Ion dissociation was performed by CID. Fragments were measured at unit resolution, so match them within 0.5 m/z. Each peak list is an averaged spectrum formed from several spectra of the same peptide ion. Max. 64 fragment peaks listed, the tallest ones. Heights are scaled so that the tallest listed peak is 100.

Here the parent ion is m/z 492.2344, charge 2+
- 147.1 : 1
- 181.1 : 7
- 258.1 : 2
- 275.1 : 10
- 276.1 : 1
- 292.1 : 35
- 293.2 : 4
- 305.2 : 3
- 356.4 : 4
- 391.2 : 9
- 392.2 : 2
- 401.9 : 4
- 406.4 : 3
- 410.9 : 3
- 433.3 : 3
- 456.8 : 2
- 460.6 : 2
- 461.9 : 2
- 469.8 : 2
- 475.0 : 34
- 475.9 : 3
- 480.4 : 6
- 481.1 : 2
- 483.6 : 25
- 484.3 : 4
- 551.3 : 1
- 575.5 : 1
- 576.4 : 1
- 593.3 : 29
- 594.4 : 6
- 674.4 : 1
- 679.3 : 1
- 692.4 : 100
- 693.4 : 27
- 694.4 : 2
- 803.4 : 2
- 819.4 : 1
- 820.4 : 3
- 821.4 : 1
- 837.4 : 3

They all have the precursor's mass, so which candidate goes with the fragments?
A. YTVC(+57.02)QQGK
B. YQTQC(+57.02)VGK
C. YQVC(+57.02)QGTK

Answer C: YQVC(+57.02)QGTK. b and y ions matched in the spectrum: 5 for A, 6 for B and 12 for C.

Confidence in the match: firm
Labelled peaks: 692.4 y6, 292.1 b2, 593.3 y5, 693.4 y6 13C, 275.1 b2-NH3, 391.2 b3, 594.4 y5 13C, 401.9 y7-H2O++, 410.9 y7++, 433.3 y4, 837.4 b7, 305.2 y3, 392.2 b3 13C, 147.1 y1, 679.3 b5